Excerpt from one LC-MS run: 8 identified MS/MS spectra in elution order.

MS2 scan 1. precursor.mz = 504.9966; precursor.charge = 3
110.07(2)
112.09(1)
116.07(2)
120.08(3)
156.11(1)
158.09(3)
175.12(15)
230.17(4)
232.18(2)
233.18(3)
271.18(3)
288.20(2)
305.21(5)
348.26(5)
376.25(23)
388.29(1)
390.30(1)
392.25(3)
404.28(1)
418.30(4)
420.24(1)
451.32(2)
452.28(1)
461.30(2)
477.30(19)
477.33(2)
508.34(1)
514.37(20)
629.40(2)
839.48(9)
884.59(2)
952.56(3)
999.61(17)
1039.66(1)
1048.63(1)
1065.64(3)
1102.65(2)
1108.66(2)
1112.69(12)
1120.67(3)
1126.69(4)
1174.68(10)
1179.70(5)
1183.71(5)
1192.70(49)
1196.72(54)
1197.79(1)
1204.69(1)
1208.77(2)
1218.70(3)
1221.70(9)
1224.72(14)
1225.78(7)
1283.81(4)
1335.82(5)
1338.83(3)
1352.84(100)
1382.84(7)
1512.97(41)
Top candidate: (+304.21)-FK(+304.21)DLLLR (high, 85%) / (+304.21)-FK(+304.21)DLILR (very low, 15%)
Mass alone cannot separate the I and L versions.
Mods: a TMTpro tag on the N-terminus and a TMTpro tag on K2
Residues the ladder does not order: none
Peak annotations (best match): immonium R-NH3 at 112.09; immonium F at 120.08; y1-NH3 at 158.09; y1 at 175.12; y2-NH3 at 271.18; y2 at 288.20; whole tag at 305.21; b1 at 452.28; y4 at 514.37; y5 at 629.40; b2 at 884.59; b3 at 999.61; b4 at 1112.69; a5 at 1197.79; b5 at 1225.78; precursor at 1512.97

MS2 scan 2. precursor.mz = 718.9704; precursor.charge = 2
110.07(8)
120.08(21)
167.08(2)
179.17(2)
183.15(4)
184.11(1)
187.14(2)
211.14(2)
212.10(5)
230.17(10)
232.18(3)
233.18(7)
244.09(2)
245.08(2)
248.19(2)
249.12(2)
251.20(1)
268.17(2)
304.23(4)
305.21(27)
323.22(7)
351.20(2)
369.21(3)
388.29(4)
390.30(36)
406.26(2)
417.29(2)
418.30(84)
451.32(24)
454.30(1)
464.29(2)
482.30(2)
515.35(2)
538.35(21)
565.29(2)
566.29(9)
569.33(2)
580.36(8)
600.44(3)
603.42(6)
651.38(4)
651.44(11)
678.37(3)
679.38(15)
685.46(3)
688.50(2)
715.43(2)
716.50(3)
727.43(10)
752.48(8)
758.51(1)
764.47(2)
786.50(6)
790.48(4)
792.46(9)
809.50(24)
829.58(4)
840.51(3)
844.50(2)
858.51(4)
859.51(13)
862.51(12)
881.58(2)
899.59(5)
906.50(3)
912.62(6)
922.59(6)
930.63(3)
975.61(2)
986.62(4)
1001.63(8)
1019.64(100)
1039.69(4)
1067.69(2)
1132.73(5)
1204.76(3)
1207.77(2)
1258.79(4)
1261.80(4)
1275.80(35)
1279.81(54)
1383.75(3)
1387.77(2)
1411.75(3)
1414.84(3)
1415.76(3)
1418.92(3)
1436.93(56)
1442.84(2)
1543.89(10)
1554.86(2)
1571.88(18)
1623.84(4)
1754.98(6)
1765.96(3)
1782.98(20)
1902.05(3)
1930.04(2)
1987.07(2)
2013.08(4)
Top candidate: (+304.21)-LPLGTLSK(+304.21) (very high, 99%)
Mods: a TMTpro tag on the N-terminus and a TMTpro tag on K8
Residues the ladder does not order: none
Peak annotations: internal PLG at 268.17; whole tag at 305.21; internal PLGT at 369.21; a1 at 390.30; b1 at 418.30; y1 at 451.32; internal PLGTL at 482.30; b2 at 515.35; y2 at 538.35; internal PLGTLS at 569.33; a3 at 600.44; y3 at 651.44; b4 at 685.46; y4 at 752.48; a5 at 758.51; b5 at 786.50; y5 at 809.50; b6-H2O at 881.58; b6 at 899.59; y6 at 922.59; b7 at 986.62; y7-H2O at 1001.63; y7 at 1019.64; precursor at 1436.93

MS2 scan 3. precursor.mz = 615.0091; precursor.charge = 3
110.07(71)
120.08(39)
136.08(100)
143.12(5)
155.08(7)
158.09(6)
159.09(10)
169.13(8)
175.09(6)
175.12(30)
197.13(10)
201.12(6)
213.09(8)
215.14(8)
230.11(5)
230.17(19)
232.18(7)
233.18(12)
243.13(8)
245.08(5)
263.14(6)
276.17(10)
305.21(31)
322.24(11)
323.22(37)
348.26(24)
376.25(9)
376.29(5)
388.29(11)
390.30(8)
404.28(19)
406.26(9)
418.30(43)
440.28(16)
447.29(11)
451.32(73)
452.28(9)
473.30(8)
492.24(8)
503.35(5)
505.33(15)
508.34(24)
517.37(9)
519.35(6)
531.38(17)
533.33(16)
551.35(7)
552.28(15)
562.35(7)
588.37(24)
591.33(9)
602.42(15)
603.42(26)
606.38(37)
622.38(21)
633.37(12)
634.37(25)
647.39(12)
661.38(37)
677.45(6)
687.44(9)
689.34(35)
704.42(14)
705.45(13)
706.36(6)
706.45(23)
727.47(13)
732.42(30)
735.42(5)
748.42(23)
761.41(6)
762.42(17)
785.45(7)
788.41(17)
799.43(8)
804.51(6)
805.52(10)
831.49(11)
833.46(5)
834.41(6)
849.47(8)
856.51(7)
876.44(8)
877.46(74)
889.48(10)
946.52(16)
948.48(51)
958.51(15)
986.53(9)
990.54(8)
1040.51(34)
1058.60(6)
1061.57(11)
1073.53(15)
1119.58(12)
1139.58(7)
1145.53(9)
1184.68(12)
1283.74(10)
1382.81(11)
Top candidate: (+304.21)-TVTVVYDDSTGLIR (very high, 99%)
Mods: a TMTpro tag on the N-terminus
Residues the ladder does not order: D8-I13
Peak annotations: immonium Y at 136.08; y1-NH3 at 158.09; y1 at 175.12; whole tag at 305.21; b1 at 406.26; b2 at 505.33; b3-H2O at 588.37; b3 at 606.38; a4 at 677.45; b4-H2O at 687.44; b4 at 705.45; y7 at 761.41; b5 at 804.51; y8 at 876.44

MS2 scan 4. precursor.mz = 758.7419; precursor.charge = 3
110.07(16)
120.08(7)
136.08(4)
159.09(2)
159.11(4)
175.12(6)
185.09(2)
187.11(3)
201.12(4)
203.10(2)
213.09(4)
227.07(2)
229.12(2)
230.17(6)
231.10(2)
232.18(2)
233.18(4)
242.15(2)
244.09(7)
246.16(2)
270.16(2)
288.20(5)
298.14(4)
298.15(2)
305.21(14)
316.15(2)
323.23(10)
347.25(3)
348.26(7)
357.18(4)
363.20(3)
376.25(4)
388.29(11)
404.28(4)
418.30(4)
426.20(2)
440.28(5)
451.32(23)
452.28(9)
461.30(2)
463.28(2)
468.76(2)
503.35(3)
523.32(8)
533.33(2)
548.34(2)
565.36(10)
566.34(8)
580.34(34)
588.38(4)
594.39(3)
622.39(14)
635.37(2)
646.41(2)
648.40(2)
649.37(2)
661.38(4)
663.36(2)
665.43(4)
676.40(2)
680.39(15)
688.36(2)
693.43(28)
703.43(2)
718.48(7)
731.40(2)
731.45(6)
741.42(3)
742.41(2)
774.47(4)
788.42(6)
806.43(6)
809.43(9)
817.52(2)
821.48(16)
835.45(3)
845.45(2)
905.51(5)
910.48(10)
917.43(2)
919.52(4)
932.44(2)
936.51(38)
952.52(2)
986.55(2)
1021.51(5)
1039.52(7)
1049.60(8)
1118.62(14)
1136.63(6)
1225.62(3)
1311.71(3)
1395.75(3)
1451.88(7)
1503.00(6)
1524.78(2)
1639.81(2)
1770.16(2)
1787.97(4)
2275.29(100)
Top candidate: (+304.21)-FQIQDISVETEDNK(+304.21) (very high, 99%)
Mods: a TMTpro tag on the N-terminus and a TMTpro tag on K14
Residues the ladder does not order: none
Peak annotations: immonium F at 120.08; internal DIS-H2O at 298.14; whole tag at 305.21; internal DIS at 316.15; internal IQD at 357.18; y1 at 451.32; b1 at 452.28; y2-NH3 at 548.34; y2 at 565.36; b2 at 580.34; y3-NH3 at 663.36; a3 at 665.43; b3-NH3 at 676.40; y3 at 680.39; b3 at 693.43; y4 at 809.43; b4 at 821.48; y5 at 910.48; b5 at 936.51; y6-H2O at 1021.51; y6 at 1039.52; b6 at 1049.60; b7-H2O at 1118.62; b7 at 1136.63; y8 at 1225.62

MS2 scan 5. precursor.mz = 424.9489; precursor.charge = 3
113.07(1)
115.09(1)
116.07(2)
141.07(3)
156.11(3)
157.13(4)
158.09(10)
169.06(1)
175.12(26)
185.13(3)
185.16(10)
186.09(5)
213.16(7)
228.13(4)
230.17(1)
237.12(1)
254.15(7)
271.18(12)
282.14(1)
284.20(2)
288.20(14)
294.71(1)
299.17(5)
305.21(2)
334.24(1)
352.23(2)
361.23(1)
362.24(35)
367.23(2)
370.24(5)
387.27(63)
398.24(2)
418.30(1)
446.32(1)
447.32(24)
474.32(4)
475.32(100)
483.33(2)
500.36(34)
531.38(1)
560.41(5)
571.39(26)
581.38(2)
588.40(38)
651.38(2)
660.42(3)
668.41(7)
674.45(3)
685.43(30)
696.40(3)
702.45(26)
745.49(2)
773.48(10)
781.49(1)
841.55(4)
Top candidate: (+304.21)-GLLNAIVIR (very high, 99%)
Mods: a TMTpro tag on the N-terminus
Residues the ladder does not order: none
Peak annotations: internal AI-CO at 157.13; y1-NH3 at 158.09; y1 at 175.12; internal AI at 185.13; internal IV-CO at 185.16; internal NA at 186.09; internal IV at 213.16; internal LN at 228.13; y2-NH3 at 271.18; internal AIV at 284.20; y2 at 288.20; internal LNA at 299.17; whole tag at 305.21; a1 at 334.24; b1 at 362.24; y3-NH3 at 370.24; y3 at 387.27; internal NAIV at 398.24; a2 at 447.32; b2 at 475.32; y4-NH3 at 483.33; y4 at 500.36; a3 at 560.41; y5 at 571.39; b3 at 588.40; y6-NH3 at 668.41; a4 at 674.45; y6 at 685.43; b4 at 702.45; a5 at 745.49; b5 at 773.48; y7-NH3 at 781.49

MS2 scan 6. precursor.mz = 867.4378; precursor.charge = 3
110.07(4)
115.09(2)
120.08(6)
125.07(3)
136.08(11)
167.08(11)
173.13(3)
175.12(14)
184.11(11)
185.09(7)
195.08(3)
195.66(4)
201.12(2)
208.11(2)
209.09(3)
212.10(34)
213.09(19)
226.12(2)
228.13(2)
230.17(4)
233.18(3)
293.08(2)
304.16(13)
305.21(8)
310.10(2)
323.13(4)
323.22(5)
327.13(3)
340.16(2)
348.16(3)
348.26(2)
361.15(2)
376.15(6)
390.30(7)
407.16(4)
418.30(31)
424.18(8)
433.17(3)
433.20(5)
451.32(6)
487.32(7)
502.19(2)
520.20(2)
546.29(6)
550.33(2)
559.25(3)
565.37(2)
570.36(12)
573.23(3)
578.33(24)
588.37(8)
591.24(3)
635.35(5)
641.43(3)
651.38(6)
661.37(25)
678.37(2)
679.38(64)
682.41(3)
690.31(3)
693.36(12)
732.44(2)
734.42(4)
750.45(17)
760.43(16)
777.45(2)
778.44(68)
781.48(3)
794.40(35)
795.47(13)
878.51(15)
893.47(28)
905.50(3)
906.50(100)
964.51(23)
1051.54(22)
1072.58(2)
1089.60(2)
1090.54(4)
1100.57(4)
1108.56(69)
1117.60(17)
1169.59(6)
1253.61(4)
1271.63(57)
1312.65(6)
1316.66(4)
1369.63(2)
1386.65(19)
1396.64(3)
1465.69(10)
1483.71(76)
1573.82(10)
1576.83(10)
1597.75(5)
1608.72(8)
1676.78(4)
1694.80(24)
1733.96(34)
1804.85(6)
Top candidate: (+304.21)-IC(+57.02)TVQPNPDYGSAVTFLEER (very high, 99%)
Mods: a TMTpro tag on the N-terminus and carbamidomethylation on C2
Residues the ladder does not order: none
Peak annotations: immonium F at 120.08; immonium Y at 136.08; internal TV-CO at 173.13; y1 at 175.12; internal PN-CO at 184.11; internal PD-CO at 185.09; internal TV at 201.12; internal PN at 212.10; internal PD at 213.09; internal QP at 226.12; internal VQ at 228.13; y2 at 304.16; whole tag at 305.21; internal NPD at 327.13; internal QPN at 340.16; internal C(+57.02)TV at 361.15; internal PDY at 376.15; a1 at 390.30; b1 at 418.30; internal PNPD at 424.18; internal PDYG at 433.17; y3 at 433.20; internal PDYGS at 520.20; y4 at 546.29; a2 at 550.33; b2 at 578.33; internal PDYGSA at 591.24; a3 at 651.38; b3-H2O at 661.37; b3 at 679.38; y5 at 693.36; a4 at 750.45; b4-H2O at 760.43; b4 at 778.44; y6 at 794.40; a5 at 878.51; y7 at 893.47; b5 at 906.50; y8 at 964.51; y9 at 1051.54; a7 at 1089.60; y10-H2O at 1090.54; b7-NH3 at 1100.57; y10 at 1108.56; b7 at 1117.60; y11-H2O at 1253.61; y11 at 1271.63; b9-NH3 at 1312.65; y12-NH3 at 1369.63; y12 at 1386.65; y13-H2O at 1465.69; y13 at 1483.71; y14 at 1597.75; y15-H2O at 1676.78; y15 at 1694.80; y16-H2O at 1804.85

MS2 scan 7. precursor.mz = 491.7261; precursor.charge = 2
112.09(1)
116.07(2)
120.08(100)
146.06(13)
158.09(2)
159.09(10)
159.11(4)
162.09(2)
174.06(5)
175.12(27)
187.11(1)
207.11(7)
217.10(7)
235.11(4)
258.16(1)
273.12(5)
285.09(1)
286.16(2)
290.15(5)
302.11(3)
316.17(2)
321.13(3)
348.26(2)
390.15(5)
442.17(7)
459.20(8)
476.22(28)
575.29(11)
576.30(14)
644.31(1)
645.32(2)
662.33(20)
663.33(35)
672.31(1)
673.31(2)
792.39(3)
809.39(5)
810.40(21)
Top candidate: (+42.01)-MFSVWDR (very high, 99%)
Mods: acetylation on the N-terminus
Residues the ladder does not order: none
Peak annotations: immonium R-NH3 at 112.09; immonium F at 120.08; a1 at 146.06; y1-NH3 at 158.09; immonium W at 159.09; internal SV-CO at 159.11; b1 at 174.06; y1 at 175.12; internal SV at 187.11; internal FS-CO at 207.11; internal FS-H2O at 217.10; internal FS at 235.11; y2-NH3 at 273.12; y2 at 290.15; internal WD at 302.11; b2 at 321.13; b3-H2O at 390.15; y3-NH3 at 459.20; y3 at 476.22; y4 at 575.29; y5-H2O at 644.31; y5 at 662.33; y6 at 809.39

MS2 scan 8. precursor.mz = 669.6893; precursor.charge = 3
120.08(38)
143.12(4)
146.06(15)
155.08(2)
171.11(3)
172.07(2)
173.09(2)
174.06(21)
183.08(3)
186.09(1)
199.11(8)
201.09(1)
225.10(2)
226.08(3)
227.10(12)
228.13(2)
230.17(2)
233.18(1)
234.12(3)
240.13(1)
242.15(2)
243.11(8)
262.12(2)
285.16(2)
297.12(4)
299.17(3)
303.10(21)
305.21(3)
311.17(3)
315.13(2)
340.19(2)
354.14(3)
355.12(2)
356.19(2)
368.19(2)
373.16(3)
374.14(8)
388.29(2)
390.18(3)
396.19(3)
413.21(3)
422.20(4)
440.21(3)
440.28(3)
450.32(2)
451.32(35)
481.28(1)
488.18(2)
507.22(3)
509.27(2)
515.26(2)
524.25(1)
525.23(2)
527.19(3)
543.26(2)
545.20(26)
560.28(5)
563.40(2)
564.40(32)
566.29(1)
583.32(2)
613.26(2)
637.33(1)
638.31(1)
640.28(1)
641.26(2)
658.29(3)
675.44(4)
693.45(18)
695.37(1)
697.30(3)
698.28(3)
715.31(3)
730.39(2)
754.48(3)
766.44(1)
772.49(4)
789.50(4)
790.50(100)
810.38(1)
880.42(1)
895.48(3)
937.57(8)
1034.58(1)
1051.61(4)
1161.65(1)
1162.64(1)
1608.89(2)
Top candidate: (+42.01)-MEANGLGLQNFPELK(+304.21) (very high, 99%)
Mods: acetylation on the N-terminus and a TMTpro tag on K15
Residues the ladder does not order: L8-Q9
Peak annotations: immonium F at 120.08; internal GL-CO at 143.12; a1 at 146.06; internal GL at 171.11; internal NG at 172.07; internal EA-CO at 173.09; b1 at 174.06; internal EA-H2O at 183.08; internal AN at 186.09; internal PE-CO at 199.11; internal EA at 201.09; internal PE at 227.10; internal GLG at 228.13; internal NF-CO at 234.12; internal LQ at 242.15; internal QN at 243.11; internal NF at 262.12; internal NGL at 285.16; internal EAN-H2O at 297.12; internal GLQ at 299.17; b2 at 303.10; whole tag at 305.21; internal EAN at 315.13; internal PEL at 340.19; internal LQN at 356.19; b3 at 374.14; internal QNF at 390.18; internal GLQN at 413.21; y1 at 451.32; b4 at 488.18; b5-H2O at 527.19; b5 at 545.20; y2 at 564.40; b6-H2O at 640.28; b6-NH3 at 641.26; b6 at 658.29; y3-H2O at 675.44; y3 at 693.45; b7-H2O at 697.30; b7-NH3 at 698.28; b7 at 715.31; y4-H2O at 772.49; y4 at 790.50; b8-H2O at 810.38; y5 at 937.57; y6-NH3 at 1034.58; y6 at 1051.61; y7-H2O at 1161.65; y7-NH3 at 1162.64

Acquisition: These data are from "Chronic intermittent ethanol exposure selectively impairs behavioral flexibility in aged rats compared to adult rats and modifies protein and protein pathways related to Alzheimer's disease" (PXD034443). Species of origin: Rattus norvegicus. Experimental condition: material: hippocampus; time: aged (70 weeks old at start); tmt mix: ethanol gavage and water gavage rats; fraction: 23. The sample was digested using trypsin. The mass spectrometer used for acquisition was Q Exactive HF.